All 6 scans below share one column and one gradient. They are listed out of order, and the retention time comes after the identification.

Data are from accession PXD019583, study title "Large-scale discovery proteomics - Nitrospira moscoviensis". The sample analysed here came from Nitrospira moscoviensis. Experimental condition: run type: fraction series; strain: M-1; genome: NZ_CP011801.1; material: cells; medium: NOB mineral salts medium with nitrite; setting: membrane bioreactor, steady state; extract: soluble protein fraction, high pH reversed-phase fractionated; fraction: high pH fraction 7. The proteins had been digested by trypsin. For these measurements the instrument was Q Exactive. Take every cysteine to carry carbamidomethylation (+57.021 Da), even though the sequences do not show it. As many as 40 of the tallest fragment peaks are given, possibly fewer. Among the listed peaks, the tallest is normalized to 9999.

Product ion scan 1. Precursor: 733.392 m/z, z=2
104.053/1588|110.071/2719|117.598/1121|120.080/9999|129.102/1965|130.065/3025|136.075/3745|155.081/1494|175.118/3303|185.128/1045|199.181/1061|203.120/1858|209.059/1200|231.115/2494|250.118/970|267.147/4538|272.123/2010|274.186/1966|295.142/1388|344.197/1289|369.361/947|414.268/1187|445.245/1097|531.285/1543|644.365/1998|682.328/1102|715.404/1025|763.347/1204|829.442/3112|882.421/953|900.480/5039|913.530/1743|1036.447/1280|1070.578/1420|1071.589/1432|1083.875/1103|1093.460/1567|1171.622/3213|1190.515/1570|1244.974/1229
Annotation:
  120.080 immonium F
  175.118 y1
  185.128 IA internal
  267.147 a2
  274.186 y2
  295.142 b2
  531.285 y4
  644.365 y5
  715.404 y6
  829.442 y7
  900.480 y8
  1070.578 y10
  1071.589 y10 M+1
  1171.622 y11
Possible peptides: {"FFTGIANALQEVR": "secure"}
tR = 81.7 min

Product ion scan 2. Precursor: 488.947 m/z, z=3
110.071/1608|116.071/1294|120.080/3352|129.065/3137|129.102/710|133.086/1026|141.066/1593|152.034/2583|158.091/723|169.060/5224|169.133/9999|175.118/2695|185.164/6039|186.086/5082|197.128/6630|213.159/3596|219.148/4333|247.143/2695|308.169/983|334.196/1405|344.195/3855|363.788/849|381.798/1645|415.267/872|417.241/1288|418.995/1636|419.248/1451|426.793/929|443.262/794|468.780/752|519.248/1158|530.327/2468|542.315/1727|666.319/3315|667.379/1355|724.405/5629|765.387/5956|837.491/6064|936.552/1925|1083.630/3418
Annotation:
  110.071 immonium H
  120.080 immonium F
  158.091 a2
  169.060 b2-NH3
  169.133 PV-CO internal
  175.118 y1
  185.164 VL-CO internal
  186.086 b2
  197.128 PV internal
  213.159 VL internal
  219.148 VF-CO internal
  247.143 VF internal
  308.169 LGH internal
  334.196 y5++
  344.195 PVF internal
  417.241 y3
  419.248 y7++
  443.262 PVFV internal
  468.780 y8++
  530.327 y4
  542.315 y9++
  667.379 y5
  724.405 y6
  837.491 y7
  936.552 y8
  1083.630 y9
Possible peptides: {"GQPVFVLGHLLER": "secure"}
tR = 71.5 min

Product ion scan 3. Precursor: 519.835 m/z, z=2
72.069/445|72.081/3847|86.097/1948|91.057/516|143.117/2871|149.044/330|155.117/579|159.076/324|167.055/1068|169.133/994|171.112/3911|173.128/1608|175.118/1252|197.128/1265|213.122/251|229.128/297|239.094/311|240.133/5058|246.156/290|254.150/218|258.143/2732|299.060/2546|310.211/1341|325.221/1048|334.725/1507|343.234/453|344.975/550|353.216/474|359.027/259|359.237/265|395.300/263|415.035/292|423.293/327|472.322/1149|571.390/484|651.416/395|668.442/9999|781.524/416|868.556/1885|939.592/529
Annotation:
  72.081 immonium V
  86.097 immonium L/I
  143.117 a2
  159.076 AS internal
  169.133 PV-CO internal
  171.112 b2
  175.118 y1
  197.128 PV internal
  229.128 y2-NH3
  240.133 b3-H2O
  246.156 y2
  258.143 b3
  310.211 IPV internal
  334.725 y6++
  353.216 b4-H2O
  359.237 y3
  423.293 IPVL internal
  472.322 y4
  571.390 y5
  651.416 y6-NH3
  668.442 y6
  781.524 y7
  868.556 y8
  939.592 y9
Possible peptides: {"VASIPVLIAR": "secure"}
tR = 56.4 min

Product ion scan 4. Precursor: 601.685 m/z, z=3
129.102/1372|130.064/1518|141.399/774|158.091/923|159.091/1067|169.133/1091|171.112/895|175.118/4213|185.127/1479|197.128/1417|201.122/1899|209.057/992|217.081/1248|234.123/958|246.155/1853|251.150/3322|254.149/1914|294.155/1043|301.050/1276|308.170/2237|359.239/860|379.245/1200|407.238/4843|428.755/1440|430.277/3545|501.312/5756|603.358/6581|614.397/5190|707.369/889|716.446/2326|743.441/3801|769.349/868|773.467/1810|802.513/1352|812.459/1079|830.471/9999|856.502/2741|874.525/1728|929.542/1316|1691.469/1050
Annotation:
  158.091 y1-NH3
  169.133 VP-CO internal
  171.112 IG internal
  175.118 y1
  185.127 IA internal
  197.128 VP internal
  201.122 TV internal
  217.081 SE internal
  246.155 y2
  251.150 b2
  254.149 GVP internal
  294.155 HGV internal
  308.170 b3
  359.239 y3
  379.245 a4
  407.238 b4
  428.755 b9-H2O++
  430.277 y4
  501.312 y5
  603.358 b6
  614.397 y6
  716.446 b7
  743.441 y7
  773.467 b8
  812.459 y8-H2O
  830.471 y8
  856.502 b9-H2O
  874.525 b9
  929.542 y9
Possible peptides: {"IHGVPVIGTVSEIAALAR": "secure"}
tR = 84.9 min

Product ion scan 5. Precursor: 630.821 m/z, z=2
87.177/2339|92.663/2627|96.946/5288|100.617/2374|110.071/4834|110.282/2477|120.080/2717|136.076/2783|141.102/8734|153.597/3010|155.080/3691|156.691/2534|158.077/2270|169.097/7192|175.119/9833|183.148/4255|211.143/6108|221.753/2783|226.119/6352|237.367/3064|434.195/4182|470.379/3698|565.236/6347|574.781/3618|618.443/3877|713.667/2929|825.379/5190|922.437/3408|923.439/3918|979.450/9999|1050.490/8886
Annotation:
  120.080 immonium F
  141.102 PA-CO internal
  155.080 GP internal
  169.097 PA internal
  175.119 y1
  183.148 a2
  211.143 b2
  226.119 PAG internal
  434.195 y4
  565.236 y5
  825.379 y7
  922.437 y8
  923.439 y8 M+1
  979.450 y9
  1050.490 y10
Possible peptides: {"IPAGPFLMGSDR": "secure"}
tR = 60.2 min

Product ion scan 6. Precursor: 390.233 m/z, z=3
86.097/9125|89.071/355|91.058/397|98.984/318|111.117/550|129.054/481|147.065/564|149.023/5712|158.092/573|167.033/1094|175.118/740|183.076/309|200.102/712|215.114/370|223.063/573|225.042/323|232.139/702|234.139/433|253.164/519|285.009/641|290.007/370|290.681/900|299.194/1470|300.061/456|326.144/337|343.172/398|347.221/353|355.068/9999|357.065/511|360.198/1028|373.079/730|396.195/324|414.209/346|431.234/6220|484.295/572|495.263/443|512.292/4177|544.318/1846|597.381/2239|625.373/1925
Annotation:
  86.097 immonium L/I
  158.092 y1-NH3
  175.118 y1
  200.102 AQ internal
  215.114 y2-NH3
  232.139 y2
  253.164 b2-NH3
  343.172 y3-NH3
  360.198 y3
  414.209 y4-NH3
  431.234 y4
  484.295 a4
  495.263 b4-NH3
  512.292 b4
  544.318 y5
  597.381 a5
  625.373 b5
Possible peptides: {"LRQNLIAQGR": "secure"}
tR = 19.8 min